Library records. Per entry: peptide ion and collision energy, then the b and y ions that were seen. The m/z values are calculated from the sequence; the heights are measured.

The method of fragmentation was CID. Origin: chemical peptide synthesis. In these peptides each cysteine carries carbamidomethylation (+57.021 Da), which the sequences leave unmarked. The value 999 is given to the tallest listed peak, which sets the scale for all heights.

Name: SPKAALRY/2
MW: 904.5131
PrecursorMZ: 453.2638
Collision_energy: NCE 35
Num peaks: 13
182.081 40 y1
185.092 60 b2
313.187 70 b3
338.182 30 y2
361.221 999 y6(2+)
362.727 210 b7(2+)
384.224 110 b4
409.748 270 y7(2+)
522.303 350 y4
568.345 20 b6
593.341 719 y5
721.436 170 y6
724.446 20 b7

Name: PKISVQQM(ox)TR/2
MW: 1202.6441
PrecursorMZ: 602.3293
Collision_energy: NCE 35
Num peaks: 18
226.155 366 b2
276.167 49 y2
339.239 390 b3
340.163 49 y5(2+)
423.202 73 y3
426.271 73 b4
489.755 24 y8(2+)
525.340 219 b5
551.261 195 y4
553.803 390 y9(2+)
653.398 97 b6
679.319 439 y5
778.388 195 y6
781.457 49 b7
865.420 999 y7
928.492 49 b8
978.504 950 y8
1029.540 49 b9

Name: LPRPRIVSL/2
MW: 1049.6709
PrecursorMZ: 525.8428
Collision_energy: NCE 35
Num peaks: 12
219.134 140 y2
232.653 250 b4(2+)
310.703 50 b5(2+)
367.245 40 b3
416.779 90 b7(2+)
420.774 160 y7(2+)
460.295 270 b8(2+)
469.301 999 y8(2+)
620.399 10 b5
684.440 120 y6
832.552 110 b7
919.584 50 b8

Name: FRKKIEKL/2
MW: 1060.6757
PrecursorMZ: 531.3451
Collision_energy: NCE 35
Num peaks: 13
260.197 60 y2
304.177 20 b2
389.239 20 y3
401.750 40 b6(2+)
432.272 30 b3
457.811 30 y7(2+)
465.798 999 b7(2+)
502.324 20 y4
560.367 40 b4
630.419 10 y5
673.451 60 b5
758.513 20 y6
802.493 190 b6

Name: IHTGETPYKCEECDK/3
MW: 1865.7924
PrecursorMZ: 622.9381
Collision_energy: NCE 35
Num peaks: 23
251.150 200 b2
352.198 30 b3
420.647 30 y6(2+)
422.170 40 y3
484.694 20 y7(2+)
538.262 20 b5
551.213 30 y4
566.226 30 y8(2+)
594.279 40 b10(2+)
614.752 110 y9(2+)
665.276 170 y10(2+)
680.256 20 y5
723.322 30 b12(2+)
729.797 10 y11(2+)
758.308 200 y12(2+)
803.337 20 b13(2+)
808.832 999 y13(2+)
840.286 60 y6
860.851 40 b14(2+)
877.361 10 y14(2+)
899.426 20 b8
968.381 10 y7
1228.497 10 y9

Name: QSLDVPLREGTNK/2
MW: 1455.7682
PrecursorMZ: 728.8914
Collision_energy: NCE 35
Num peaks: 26
261.156 22 y2
329.182 44 b3
409.230 22 y7(2+)
419.225 89 y4
444.209 111 b4
455.261 22 b8(2+)
457.756 89 y8(2+)
507.291 422 y9(2+)
543.277 89 b5
548.267 44 y5
564.804 67 y10(2+)
598.817 22 b11(2+)
621.346 111 y11(2+)
640.330 22 b6
655.839 155 b12(2+)
664.862 200 y12(2+)
704.369 89 y6
909.515 44 b8
914.505 999 y8
1013.574 377 y9
1038.558 67 b9
1095.579 44 b10
1128.601 89 y10
1196.627 22 b11
1241.685 22 y11
1310.670 22 b12

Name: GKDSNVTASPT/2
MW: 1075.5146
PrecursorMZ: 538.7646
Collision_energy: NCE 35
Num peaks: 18
186.124 40 b2
217.118 559 y2
301.151 40 b3
304.150 320 y3
375.187 30 y4
388.183 30 b4
476.235 509 y5
479.235 110 b10(2+)
502.226 200 b5
510.254 30 y10(2+)
575.304 100 y6
601.294 559 b6
689.346 40 y7
702.342 160 b7
773.379 430 b8
776.378 10 y8
860.411 999 b9
891.405 40 y9

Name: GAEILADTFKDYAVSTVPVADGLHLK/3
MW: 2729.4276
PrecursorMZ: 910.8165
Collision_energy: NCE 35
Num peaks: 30
475.277 70 y9(2+)
524.811 20 y10(2+)
555.314 20 b6
567.361 30 y5
618.851 20 y12(2+)
662.825 40 b12(2+)
670.341 10 b7
682.388 20 y6
698.343 200 b13(2+)
747.877 430 b14(2+)
753.425 50 y7
771.388 10 b8
791.393 30 b15(2+)
841.917 20 b16(2+)
842.949 20 y16(2+)
852.494 30 y8
949.547 999 y9
1025.031 10 b20(2+)
1048.615 60 y10
1088.568 20 y20(2+)
1124.086 20 y21(2+)
1149.663 30 y11
1161.579 20 b11
1180.628 20 y22(2+)
1236.695 70 y12
1292.668 30 b25(2+)
1324.642 10 b12
1395.679 60 b13
1494.747 40 b14
1781.896 20 b17

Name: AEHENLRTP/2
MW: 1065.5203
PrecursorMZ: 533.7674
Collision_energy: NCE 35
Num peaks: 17
201.087 40 b2
217.118 10 y2
338.146 121 b3
373.219 81 y3
425.712 121 b7(2+)
433.728 999 y7(2+)
467.188 161 b4
476.236 282 b8(2+)
486.303 81 y4
498.249 40 y8(2+)
581.231 10 b5
600.346 141 y5
694.315 50 b6
729.389 141 y6
850.417 71 b7
866.448 111 y7
951.464 61 b8

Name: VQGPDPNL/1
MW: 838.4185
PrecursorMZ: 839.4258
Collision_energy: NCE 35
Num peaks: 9
285.156 20 b3
343.198 230 y3
458.225 20 y4
497.235 320 b5
555.277 100 y5
594.288 50 b6
612.299 999 y6
708.331 230 b7
740.357 40 y7

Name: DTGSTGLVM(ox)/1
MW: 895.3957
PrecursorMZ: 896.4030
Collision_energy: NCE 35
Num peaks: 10
265.122 20 y2
378.206 30 y3
435.227 80 y4
519.205 20 b6
536.275 100 y5
623.307 40 y6
632.289 360 b7
680.328 140 y7
731.357 999 b8
781.376 20 y8